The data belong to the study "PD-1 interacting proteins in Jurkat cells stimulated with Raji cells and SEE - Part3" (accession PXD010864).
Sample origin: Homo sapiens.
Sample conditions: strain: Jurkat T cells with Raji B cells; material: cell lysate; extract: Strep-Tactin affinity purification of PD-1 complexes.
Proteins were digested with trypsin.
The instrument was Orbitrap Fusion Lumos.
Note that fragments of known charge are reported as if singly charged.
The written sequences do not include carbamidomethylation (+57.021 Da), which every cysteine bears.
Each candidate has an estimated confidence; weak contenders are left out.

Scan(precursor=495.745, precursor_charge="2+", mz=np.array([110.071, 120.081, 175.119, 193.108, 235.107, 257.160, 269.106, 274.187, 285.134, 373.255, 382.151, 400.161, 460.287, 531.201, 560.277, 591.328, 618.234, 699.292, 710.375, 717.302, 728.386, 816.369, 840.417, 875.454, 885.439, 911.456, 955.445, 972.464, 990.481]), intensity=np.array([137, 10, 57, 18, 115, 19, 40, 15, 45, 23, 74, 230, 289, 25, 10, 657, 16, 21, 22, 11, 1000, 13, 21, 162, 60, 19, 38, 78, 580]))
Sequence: DFHMSVVR [confident]
Modified residues: none; Formula: C43H67N13O12S; Intensity explained: 94%; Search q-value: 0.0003; Protein match: Programmed cell death protein 1 (PDCD1, Q15116); Residues: 105-112; Protein's organism: Homo sapiens
Identified fragments: imm(H) = 110.071, imm(F) = 120.081, y(1)+ = 175.119, a(2)+ = 235.107, y(2)-NH3+ = 257.160, HM internal = 269.106, y(2)+ = 274.187, FH internal = 285.134, y(3)+ = 373.255, b(3)-H2O+ = 382.151, b(3)+ = 400.161, y(4)+ = 460.287, b(4)+ = 531.201, y(5)+ = 591.328, b(5)+ = 618.234, b(6)-H2O+ = 699.292, y(6)-H2O+ = 710.375, b(6)+ = 717.302, y(6)+ = 728.386, b(7)+ = 816.369, y(7)+ = 875.454, p+ = 990.481